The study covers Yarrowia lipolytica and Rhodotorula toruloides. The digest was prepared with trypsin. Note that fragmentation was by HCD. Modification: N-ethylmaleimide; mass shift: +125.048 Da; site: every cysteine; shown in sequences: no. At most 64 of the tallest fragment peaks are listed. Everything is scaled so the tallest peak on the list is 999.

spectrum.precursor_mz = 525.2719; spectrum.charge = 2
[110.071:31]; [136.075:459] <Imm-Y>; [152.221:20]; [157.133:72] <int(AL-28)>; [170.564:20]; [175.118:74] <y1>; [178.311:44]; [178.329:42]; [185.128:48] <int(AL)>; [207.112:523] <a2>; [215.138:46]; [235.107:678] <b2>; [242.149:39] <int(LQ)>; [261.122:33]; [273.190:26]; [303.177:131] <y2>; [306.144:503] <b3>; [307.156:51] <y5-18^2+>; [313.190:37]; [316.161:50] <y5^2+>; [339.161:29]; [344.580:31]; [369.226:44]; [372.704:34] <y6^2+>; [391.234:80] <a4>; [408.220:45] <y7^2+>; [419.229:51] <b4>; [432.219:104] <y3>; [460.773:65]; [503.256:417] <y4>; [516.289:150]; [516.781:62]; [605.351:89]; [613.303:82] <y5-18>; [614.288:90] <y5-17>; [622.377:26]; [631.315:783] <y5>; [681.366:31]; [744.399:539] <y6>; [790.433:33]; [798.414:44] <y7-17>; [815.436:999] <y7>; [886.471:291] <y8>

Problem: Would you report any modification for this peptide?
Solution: Negative.

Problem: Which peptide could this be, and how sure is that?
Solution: YAALQAEQR - near certain, 99%

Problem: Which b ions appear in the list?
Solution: b2, b3 and b4.